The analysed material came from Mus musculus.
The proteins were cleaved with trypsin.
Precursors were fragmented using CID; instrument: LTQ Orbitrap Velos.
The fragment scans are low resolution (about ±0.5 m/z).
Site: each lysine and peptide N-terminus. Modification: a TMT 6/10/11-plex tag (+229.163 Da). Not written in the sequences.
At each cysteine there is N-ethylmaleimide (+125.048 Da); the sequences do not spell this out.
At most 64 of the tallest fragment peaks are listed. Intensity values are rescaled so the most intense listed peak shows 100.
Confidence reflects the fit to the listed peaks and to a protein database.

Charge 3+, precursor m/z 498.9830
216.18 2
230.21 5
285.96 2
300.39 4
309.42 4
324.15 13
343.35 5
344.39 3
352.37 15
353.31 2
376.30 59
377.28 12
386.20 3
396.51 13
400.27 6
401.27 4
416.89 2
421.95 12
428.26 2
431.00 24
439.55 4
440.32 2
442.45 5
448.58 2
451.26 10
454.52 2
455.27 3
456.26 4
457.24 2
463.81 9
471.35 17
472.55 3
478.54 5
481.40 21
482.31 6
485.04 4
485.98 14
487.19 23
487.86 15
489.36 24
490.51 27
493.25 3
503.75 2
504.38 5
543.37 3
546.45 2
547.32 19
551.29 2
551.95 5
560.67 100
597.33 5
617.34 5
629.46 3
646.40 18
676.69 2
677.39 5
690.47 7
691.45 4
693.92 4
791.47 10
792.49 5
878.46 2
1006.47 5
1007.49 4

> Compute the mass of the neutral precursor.
1493.927 Da [(m/z − 1.00728) × 3].

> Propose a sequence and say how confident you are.
1. LLSFTSQLK	confident

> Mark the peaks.
  343.35 b(1)+
  376.30 y(1)+
  377.28 y(1)+ isotope
  396.51 b(5)++
  431.00 b(6)-H2O++
  456.26 b(2)+
  471.35 y(2)-H2O+
  472.55 y(2)-H2O+ isotope
  489.36 y(2)+
  503.75 b(7)++
  543.37 b(3)+
  560.67 b(8)++
  617.34 y(3)+
  690.47 b(4)+
  691.45 b(4)+ isotope
  791.47 b(5)+
  792.49 b(5)+ isotope
  878.46 b(6)+

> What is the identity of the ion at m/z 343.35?
m/z 343.35 is labelled b(1)+, which refers to the first residue (L), charge 1+.

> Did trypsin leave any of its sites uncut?
Count: 0.

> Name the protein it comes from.
Solute carrier family 12 member 7 (Slc12a7, Q9WVL3), residues 711 to 719.

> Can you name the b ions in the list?
b1, b2, b3, b4, b5, b6, b7 and b8.